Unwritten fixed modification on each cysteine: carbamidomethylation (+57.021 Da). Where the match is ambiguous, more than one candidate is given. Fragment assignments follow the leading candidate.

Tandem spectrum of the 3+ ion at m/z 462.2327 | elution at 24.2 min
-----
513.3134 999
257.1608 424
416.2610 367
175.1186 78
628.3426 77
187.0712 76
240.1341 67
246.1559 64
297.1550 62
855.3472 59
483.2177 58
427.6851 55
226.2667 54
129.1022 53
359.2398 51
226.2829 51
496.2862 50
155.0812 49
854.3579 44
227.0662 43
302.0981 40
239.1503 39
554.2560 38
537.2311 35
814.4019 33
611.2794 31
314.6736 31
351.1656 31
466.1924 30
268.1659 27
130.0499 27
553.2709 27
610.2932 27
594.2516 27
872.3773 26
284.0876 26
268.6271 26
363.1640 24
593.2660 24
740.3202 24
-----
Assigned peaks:
175.1186 → y1
257.1608 → y4(2+)
314.6736 → y5(2+)
496.2862 → y4-NH3
513.3134 → y4
628.3426 → y5
740.3202 → b8-NH3
854.3579 → b9-H2O
855.3472 → b9-NH3
872.3773 → b9
Top candidate: ANQAAEATDQLPR (0.55) / anything else (0.45)
Precursor neutral mass: 1383.676 Da

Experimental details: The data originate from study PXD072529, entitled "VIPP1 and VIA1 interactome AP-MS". Organisms in this study: Synechocystis sp. PCC 6803 and Chlamydomonas reinhardtii. Sample details: extract: co-immunoprecipitation eluate, in-gel trypsin digest. Cleavage enzyme: trypsin. These are HCD spectra.